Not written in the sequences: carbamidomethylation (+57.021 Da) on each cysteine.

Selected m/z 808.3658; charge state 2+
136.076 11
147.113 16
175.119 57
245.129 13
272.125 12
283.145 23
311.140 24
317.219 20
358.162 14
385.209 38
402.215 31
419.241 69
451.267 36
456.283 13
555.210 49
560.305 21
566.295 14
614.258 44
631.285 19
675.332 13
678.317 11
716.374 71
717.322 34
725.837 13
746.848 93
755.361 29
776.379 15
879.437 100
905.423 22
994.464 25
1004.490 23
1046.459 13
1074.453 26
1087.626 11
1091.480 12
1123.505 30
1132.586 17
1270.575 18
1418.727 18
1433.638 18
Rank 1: [+42.0106]-M[+15.9949]RFEDYPAEPFR (confidence 0.99)
Elemental formula: C73H102N18O22S
Backbone bonds with an ion: 7 of 11
Measured neutral mass: 1614.717 Da
Residues whose order the peaks leave open: M1-R2, P7-E9, P10-F11
Explained peaks: 136.076: immonium Y, 175.119: y1+, 402.215: y3-NH3+, 419.241: y3+, 555.210: internal-FEDY, 716.374: y6+, 879.437: y7+, 994.464: y8+, 1123.505: y9+, 1270.575: y10+

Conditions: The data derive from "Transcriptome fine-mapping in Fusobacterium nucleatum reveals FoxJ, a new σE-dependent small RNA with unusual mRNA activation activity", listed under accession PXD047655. Biological source: Fusobacterium nucleatum subsp. nucleatum ATCC 23726. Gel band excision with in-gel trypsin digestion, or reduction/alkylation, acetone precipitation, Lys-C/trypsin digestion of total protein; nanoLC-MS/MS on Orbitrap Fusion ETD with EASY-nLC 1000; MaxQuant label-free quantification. Recorded for this sample: strain: ATCC 23726; material: cells; genome: NZ_CP028109.1. Digestion enzyme: trypsin. Peptides were fragmented with HCD and the spectra were recorded on Orbitrap Fusion.